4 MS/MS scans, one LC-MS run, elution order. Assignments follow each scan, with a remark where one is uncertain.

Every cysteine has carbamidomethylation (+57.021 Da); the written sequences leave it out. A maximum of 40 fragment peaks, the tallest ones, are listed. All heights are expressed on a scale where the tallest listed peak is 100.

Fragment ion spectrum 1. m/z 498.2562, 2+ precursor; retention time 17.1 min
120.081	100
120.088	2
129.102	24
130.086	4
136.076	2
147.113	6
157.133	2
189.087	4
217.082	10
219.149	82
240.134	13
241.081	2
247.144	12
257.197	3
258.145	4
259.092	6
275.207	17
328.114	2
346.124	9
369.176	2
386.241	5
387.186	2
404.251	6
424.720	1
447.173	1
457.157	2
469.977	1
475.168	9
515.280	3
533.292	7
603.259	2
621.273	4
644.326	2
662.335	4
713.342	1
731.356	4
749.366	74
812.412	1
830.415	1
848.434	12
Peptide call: FVSEEEKK (confidence 0.99)
Mods: none
Precursor mass error: +0.7 ppm
Measured neutral mass: 994.498 Da
Order not fixed by the main ion series: none
Identified fragments:
120.081 imm. F
219.149 a(2)
749.366 y(6)
129.102 y(1)-H2O
275.207 y(2)
848.434 y(7)
247.144 b(2)
217.082 int(SE)
346.124 int(SEE)
475.168 int(SEEE)
533.292 y(4)
259.092 int(EE)
404.251 y(3)
147.113 y(1)
386.241 y(3)-H2O
189.087 int(SE-CO)
662.335 y(5)
258.145 y(4)-H2O^2
130.086 y(1)-NH3
731.356 y(6)-H2O
257.197 y(2)-H2O
515.280 y(4)-H2O
369.176 int(EEK-H2O)
241.081 int(EE-H2O)
387.186 int(EEK)
328.114 int(SEE-H2O)
644.326 y(5)-H2O
424.720 y(7)^2

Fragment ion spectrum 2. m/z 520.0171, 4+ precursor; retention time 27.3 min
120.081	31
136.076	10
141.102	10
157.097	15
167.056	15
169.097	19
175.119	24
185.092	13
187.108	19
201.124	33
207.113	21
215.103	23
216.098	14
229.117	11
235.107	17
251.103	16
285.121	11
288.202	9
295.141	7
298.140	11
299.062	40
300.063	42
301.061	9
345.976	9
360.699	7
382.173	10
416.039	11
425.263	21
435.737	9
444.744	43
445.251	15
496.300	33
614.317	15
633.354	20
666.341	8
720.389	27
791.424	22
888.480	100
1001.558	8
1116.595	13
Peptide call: VDLSFSPSQS(+27.99)LPASHAHLR (confidence 0.70) / VDLSFSPS(+27.99)QSLPASHAHLR (confidence 0.15) / other (confidence 0.15)
Measured neutral mass: 2076.039 Da
Identified fragments (best match):
888.480 y(8)
444.744 y(8)^2
496.300 y(4)
201.124 int(LS)
120.081 imm. F
720.389 y(6)
175.119 y(1)
215.103 b(2)
791.424 y(7)
425.263 y(3)
207.113 int(SF-CO)
633.354 y(5)
187.108 a(2)
169.097 int(PA)
235.107 int(SF)
157.097 int(SP-CO)
614.317 y(11)-NH3^2
216.098 int(SQ)
185.092 int(SP)
1116.595 y(10)
229.117 int(DL)
141.102 int(PA-CO)
288.202 y(2)
435.737 y(8)-H2O^2
1001.558 y(9)
666.341 y(12)^2
360.699 y(6)^2

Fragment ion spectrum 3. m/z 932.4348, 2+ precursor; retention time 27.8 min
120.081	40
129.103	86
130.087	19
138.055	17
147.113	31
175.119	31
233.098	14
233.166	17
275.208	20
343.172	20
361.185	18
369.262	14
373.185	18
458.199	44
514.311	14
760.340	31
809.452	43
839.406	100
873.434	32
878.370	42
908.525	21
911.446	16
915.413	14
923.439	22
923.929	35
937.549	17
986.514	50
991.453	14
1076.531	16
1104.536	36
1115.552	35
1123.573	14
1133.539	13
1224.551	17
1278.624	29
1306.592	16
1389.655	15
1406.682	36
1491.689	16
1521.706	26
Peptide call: ADRDQYELLCLD(-18.01)NTR (confidence 0.85) / other (confidence 0.15)
Mods: dehydration on D12
Precursor mass error: -1.6 ppm
Measured neutral mass: 1862.855 Da
Order not fixed by the main ion series: A1-D2, C10-T14
Identified fragments:
839.406 y(13)^2
986.514 y(8)
458.199 b(4)
878.370 b(7)
1406.682 y(11)
1104.536 b(9)
923.929 prec-NH3^2
1115.552 y(9)
873.434 y(7)
175.119 y(1)
760.340 y(6)
1278.624 y(10)
1521.706 y(12)
923.439 prec-H2O^2
343.172 b(3)
373.185 y(3)-NH3
1389.655 y(11)-NH3
991.453 b(8)

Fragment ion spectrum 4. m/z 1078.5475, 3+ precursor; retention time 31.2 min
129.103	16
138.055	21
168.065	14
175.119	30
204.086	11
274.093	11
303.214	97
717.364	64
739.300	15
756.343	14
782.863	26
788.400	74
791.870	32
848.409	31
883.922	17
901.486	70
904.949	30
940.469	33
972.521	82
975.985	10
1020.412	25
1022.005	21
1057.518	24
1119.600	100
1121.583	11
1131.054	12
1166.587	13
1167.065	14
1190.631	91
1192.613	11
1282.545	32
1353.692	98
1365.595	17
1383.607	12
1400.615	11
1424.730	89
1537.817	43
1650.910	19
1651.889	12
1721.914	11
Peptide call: TAQEGDHGSHVYTKALLAYAFALAGNQDKR at M+1 (confidence 0.99)
Mods: none
Measured neutral mass: 3232.621 Da (M+1 peak)
Order not fixed by the main ion series: T1-H7, G8-H10, V11-Y12, G25-D28
Identified fragments:
1119.600 y(10)
1353.692 y(12)
303.214 y(2)
1190.631 y(11)
1424.730 y(13)
972.521 y(9)
788.400 y(7)
901.486 y(8)
717.364 y(6)
1537.817 y(14)
940.469 b(18)^2
1282.545 b(12)
791.870 b(15)^2
848.409 b(16)^2
904.949 b(17)^2
175.119 y(1)
782.863 b(15)-H2O^2
1020.412 b(10)
1057.518 b(20)^2
1022.005 b(19)^2
1650.910 y(15)
1365.595 b(13)-H2O
739.300 b(7)
756.343 b(14)^2
1383.607 b(13)
1131.054 b(21)^2

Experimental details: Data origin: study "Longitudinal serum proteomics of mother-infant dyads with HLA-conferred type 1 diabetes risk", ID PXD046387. The analysed material came from Homo sapiens. Serum diluted in 8 M urea, reduced (DTT), alkylated (IAA), trypsin digested, SepPak desalted; 500 ng on EASY-nLC 1200 with 40 cm C18 column, Q Exactive HF, data-dependent top-15 HCD. Sample details: material: serum; clinical group: HLA-conferred type 1 diabetes risk. Proteolytic enzyme: trypsin. Note that the data were acquired on Q Exactive HF with HCD fragmentation.